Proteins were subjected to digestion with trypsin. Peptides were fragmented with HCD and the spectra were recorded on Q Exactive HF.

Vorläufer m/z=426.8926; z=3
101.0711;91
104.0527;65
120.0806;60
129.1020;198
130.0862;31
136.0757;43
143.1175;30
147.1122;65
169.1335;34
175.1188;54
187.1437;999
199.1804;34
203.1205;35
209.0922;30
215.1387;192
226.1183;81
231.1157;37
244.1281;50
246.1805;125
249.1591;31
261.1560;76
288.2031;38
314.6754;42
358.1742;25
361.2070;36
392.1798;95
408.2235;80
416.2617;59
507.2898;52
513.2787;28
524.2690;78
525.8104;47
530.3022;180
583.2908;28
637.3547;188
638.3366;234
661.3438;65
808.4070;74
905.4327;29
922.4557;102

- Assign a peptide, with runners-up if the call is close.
  1. IDKNFMNQIR: 0.99

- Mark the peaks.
    175.12 y1
  288.20 y2
  416.26 y3
  530.30 y4
  661.34 y5
  808.41 y6
  922.46 y7
  583.29 y9^2
  513.28 y4-NH3
  905.43 y7-NH3
  358.17 int. DKN
  101.07 Imm-Q
  104.05 Imm-M
  120.08 Imm-F